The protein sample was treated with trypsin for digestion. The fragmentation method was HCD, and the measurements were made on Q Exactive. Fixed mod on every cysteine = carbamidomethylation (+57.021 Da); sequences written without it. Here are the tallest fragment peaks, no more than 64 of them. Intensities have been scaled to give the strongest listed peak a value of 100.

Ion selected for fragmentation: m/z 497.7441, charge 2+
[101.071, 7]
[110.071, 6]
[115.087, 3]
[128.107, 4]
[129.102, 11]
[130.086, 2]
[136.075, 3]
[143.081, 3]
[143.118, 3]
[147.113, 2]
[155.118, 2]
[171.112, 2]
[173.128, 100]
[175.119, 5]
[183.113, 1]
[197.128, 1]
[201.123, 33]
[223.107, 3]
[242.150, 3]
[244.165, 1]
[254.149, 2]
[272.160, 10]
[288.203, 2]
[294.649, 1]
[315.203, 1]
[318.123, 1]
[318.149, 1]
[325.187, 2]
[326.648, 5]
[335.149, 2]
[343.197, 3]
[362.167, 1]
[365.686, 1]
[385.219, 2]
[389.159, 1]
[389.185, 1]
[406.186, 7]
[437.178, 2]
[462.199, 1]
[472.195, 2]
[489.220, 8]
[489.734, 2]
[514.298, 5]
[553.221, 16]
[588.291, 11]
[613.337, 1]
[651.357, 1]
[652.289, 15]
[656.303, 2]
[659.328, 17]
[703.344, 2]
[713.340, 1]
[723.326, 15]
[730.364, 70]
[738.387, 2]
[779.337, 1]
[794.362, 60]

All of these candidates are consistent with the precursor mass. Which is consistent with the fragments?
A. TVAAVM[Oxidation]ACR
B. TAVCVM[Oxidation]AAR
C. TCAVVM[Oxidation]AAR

Final answer: A, TVAAVM[Oxidation]ACR.

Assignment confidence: 99%
Explained peaks: 115.09 internal-AA-28, 143.08 internal-AA, 143.12 internal-VA-28, 171.11 internal-VA, 173.13 a2, 175.12 y1, 183.11 b2-18, 201.12 b2, 242.15 internal-VAA, 244.17 a3, 254.15 b3-18, 272.16 b3, 294.65 y5-64^2, 315.20 a4, 318.12 y2-17, 318.15 internal-AVM[Oxidation], 325.19 b4-18, 326.65 y5^2, 335.15 y2, 343.20 b4, 362.17 y6^2, 389.16 y3-17, 389.19 internal-AAVM[Oxidation], 406.19 y3, 489.22 y4-64, 553.22 y4, 588.29 y5-64, 652.29 y5, 659.33 y6-64, 723.33 y6, 730.36 y7-64, 794.36 y7